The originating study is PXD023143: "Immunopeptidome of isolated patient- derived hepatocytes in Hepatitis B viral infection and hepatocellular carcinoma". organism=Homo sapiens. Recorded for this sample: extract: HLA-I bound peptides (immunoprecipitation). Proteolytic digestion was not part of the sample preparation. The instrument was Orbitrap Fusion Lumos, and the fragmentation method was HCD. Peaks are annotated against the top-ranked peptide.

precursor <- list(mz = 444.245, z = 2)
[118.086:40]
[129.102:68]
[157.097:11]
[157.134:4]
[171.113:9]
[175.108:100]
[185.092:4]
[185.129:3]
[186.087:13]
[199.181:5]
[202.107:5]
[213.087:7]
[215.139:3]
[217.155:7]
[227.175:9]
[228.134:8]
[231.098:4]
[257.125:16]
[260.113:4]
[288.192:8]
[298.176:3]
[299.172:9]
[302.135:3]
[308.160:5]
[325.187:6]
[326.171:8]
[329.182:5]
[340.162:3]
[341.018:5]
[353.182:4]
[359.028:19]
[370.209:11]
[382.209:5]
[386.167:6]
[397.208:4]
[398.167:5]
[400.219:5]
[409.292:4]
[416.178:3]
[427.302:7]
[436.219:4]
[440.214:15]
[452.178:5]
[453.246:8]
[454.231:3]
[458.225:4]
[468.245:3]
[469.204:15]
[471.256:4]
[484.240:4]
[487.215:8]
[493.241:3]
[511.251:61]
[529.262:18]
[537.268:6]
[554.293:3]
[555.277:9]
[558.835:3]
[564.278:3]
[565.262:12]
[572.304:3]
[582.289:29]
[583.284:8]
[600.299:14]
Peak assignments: 175.108 y2; 511.251 b5-H2O; 118.086 y1; 582.289 b6-H2O; 529.262 b5; 257.125 int NAA; 440.214 b4-H2O; 600.299 b6; 186.087 int NA; 157.097 y2-H2O; 370.209 int INAA; 171.113 int IG; 299.172 int INA; 326.171 b3-H2O; 288.192 y3; 228.134 int IN; 213.087 b2-H2O; 400.219 int TINA; 329.182 int TIN; 157.134 int AI-CO; 458.225 b4; 231.098 b2; 572.304 a6; 185.129 int AI; 215.139 int TI
Best hit: ETINAAIGV
Certainty: secure
Elemental formula: C38H66N10O14; Calculated mass: 886.4760 Da; Cleavages seen: 6 of 8; Taxon: Homo sapiens; Observed mass: 886.475 Da